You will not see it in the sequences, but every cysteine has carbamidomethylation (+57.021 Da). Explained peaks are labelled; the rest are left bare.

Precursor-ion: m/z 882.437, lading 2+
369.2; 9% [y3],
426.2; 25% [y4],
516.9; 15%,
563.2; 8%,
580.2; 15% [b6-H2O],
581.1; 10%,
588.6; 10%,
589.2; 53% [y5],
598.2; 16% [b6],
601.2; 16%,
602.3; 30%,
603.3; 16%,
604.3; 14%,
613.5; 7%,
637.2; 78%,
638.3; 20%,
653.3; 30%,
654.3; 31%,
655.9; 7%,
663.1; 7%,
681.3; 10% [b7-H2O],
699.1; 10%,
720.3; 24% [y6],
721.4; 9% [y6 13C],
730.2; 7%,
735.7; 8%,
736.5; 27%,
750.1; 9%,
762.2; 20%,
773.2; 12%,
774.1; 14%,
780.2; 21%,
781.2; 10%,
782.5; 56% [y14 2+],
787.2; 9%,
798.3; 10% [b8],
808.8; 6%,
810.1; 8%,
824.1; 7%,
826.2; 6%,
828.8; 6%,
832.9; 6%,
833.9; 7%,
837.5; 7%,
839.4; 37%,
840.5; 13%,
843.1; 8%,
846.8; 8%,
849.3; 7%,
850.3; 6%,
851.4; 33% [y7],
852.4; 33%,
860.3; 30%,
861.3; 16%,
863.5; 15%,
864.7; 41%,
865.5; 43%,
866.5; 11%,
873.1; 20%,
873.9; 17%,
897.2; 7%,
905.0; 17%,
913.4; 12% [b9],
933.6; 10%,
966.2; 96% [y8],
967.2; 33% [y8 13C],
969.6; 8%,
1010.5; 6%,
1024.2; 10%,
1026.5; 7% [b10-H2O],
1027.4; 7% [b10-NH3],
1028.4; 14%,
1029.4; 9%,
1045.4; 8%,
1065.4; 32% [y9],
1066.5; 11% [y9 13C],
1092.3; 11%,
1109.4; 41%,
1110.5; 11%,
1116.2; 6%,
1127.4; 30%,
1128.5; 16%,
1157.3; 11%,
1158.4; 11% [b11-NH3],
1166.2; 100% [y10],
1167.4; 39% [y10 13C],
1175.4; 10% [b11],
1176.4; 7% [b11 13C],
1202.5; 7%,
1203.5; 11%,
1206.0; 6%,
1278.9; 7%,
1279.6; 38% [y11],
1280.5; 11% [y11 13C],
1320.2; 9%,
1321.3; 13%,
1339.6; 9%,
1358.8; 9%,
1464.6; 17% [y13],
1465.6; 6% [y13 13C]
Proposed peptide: TVVGQITVDMMYGGMR[+6.0201]
Confidence: secure, 99%
PTMs: a heavy SILAC label on R16
Molecular formula: C68[13C]6H124N20O23S3
Observed mass: 1762.859 Da

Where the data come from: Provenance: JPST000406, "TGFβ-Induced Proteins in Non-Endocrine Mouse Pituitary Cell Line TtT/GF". Species sampled: Mus musculus. The sample: strain: TtT/GF; material: cultured cells; silac mix: vehicle (light) and SB431542 TGFβ receptor I inhibitor (heavy); fraction: fraction 8. Digested with trypsin. Acquired on LTQ Orbitrap. Fragment masses are of low resolution, good to about 0.5 m/z.